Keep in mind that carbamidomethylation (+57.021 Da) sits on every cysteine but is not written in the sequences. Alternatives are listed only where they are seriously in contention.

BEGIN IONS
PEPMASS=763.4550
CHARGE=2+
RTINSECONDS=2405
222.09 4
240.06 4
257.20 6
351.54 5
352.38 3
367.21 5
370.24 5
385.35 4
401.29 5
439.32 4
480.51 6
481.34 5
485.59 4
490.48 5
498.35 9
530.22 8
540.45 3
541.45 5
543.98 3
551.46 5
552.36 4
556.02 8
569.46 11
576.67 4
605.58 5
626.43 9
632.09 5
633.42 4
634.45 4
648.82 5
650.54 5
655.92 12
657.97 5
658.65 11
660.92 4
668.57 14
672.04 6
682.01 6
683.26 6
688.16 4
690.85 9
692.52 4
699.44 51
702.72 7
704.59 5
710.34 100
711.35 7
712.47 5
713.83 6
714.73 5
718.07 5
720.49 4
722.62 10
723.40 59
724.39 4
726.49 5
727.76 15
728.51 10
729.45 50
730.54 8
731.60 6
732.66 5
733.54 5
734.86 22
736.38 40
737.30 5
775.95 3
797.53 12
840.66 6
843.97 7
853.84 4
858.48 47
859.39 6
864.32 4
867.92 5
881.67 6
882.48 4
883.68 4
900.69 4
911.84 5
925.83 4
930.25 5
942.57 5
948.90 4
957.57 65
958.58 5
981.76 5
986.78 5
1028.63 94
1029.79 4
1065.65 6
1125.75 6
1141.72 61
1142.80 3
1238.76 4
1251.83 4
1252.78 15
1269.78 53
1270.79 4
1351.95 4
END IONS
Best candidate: KKQIAVEAQEILR
Confidence in the match: very strong
Other possibilities: nothing close
Molecular formula: C67H120N20O20; Error: -2.2 ppm; Share of listed intensity explained: 50%; Backbone bonds with an ion: 10 of 12; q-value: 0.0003; Observed mass: 1524.895 Da; Order not fixed by the main ion series: A8-E10
Marked peaks: 401.29 = y(3), 729.45 = y(6), 858.48 = y(7), 957.57 = y(8), 1028.63 = y(9), 1141.72 = y(10), 1269.78 = y(11), 699.44 = y(12)++, 257.20 = b(2), 385.35 = b(3), 498.35 = b(4), 569.46 = b(5), 668.57 = b(6), 797.53 = b(7), 1125.75 = b(10), 1238.76 = b(11), 1351.95 = b(12), 1251.83 = y(11)-H2O, 1252.78 = y(11)-NH3, 626.43 = y(11)-H2O++, 367.21 = b(3)-H2O, 551.46 = b(5)-H2O, 650.54 = b(6)-H2O, 541.45 = a(5), 730.54 = y(6) iso1, 859.39 = y(7) iso1, 958.58 = y(8) iso1, 1029.79 = y(9) iso1, 1142.80 = y(10) iso1, 1270.79 = y(11) iso1

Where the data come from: Species in the dataset: Mus musculus and Rattus norvegicus. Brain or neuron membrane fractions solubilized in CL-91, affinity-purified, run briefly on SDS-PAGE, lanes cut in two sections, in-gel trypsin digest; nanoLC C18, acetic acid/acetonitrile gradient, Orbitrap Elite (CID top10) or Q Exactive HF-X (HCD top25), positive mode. Protease used: trypsin. Precursor fragmentation: CID. Fragments were measured at unit resolution, so match them within 0.5 m/z.